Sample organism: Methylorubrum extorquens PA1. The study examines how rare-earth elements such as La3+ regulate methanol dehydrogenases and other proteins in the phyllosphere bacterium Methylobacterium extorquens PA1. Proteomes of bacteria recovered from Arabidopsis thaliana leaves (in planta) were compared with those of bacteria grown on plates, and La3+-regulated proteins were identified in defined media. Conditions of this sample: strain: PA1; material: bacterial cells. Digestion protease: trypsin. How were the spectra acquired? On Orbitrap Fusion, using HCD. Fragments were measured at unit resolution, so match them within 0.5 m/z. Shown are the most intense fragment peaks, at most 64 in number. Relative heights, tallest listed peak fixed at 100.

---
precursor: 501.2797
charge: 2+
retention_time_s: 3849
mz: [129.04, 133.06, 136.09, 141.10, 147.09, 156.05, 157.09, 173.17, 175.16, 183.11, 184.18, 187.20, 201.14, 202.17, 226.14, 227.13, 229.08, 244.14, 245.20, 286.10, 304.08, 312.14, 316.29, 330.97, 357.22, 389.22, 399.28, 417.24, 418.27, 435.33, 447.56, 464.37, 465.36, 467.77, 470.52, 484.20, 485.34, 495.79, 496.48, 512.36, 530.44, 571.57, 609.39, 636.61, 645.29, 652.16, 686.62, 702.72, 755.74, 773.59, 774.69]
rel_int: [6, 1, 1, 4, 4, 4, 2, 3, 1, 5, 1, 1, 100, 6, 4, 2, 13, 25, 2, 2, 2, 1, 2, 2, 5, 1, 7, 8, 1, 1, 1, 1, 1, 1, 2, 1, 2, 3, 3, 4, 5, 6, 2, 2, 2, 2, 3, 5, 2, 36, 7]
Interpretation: DISDTLLPK, probability 99%
Modifications: none
Calculated monoisotopic mass: 1000.5441 Da
Mass error: +0.8 ppm
Share of listed intensity explained: 65%
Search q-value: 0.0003
Protein match: Sulfite reductase [NADPH] hemoprotein beta-component (cysI, A9W4X6)
Residues: 205-213
Protein's organism: Methylorubrum extorquens
Order not shown by the fragments: D1-I2, S3-L6
Annotation: y1 = 147.09, y2 = 244.14, y3 = 357.22, y7 = 773.59, b2 = 229.08, y1-H2O = 129.04, y2-H2O = 226.14, a2 = 201.14, y7 iso1 = 774.69